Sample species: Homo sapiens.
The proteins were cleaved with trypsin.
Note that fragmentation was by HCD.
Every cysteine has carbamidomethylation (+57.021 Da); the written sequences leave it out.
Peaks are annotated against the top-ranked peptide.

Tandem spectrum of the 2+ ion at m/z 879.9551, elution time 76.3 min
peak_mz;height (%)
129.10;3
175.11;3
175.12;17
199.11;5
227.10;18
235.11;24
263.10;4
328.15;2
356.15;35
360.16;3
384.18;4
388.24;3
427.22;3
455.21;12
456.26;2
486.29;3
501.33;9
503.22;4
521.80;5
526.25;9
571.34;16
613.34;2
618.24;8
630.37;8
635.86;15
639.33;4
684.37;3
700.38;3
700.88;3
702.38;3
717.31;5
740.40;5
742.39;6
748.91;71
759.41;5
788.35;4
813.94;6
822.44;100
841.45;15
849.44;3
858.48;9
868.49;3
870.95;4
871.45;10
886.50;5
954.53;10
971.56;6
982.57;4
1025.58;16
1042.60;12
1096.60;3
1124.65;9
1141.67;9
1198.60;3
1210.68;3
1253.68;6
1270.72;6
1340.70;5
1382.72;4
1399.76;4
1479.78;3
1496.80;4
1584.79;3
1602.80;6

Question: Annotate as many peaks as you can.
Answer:
ion	m/z
y1 +R	175.12
y3 +GR	388.24
y4 +L	501.33
y5 +E	630.37
y6 +E	759.41
y7 +V	858.48
y8 +I	971.56
y8++	486.29
y9 +A	1042.60
y9++	521.80
y10 +V	1141.67
y10++	571.34
y11 +E	1270.72
y11++	635.86
y12 +E	1399.76
y12++	700.38
y13 +P	1496.80
y13++	748.91
y14++ +F	822.44
b2 +DF	263.10
b3 +P	360.16
b5 +EE	618.24
b6 +V	717.31
b7 +A	788.35
b14	1584.79
y5-NH3	613.34
y6-NH3	742.39
y7-NH3	841.45
y8-NH3	954.53
y9-NH3	1025.58
y10-NH3	1124.65
y11-NH3	1253.68
y12-NH3	1382.72
y13-NH3	1479.78
y13-NH3++	740.40
y14-NH3++	813.94
a2	235.11
precursor-H2O++	870.95
precursor-NH3++	871.45
int PE-CO	199.11
int PE	227.10
int PEE	356.15
int PEEV	455.21
int ELGR	456.26
int FPEE	503.22
int PEEVA	526.25
int PEEVAI	639.33
y12++ M+1	700.88

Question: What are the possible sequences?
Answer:
1. DFPEEVAIVEELGRR, probability 99%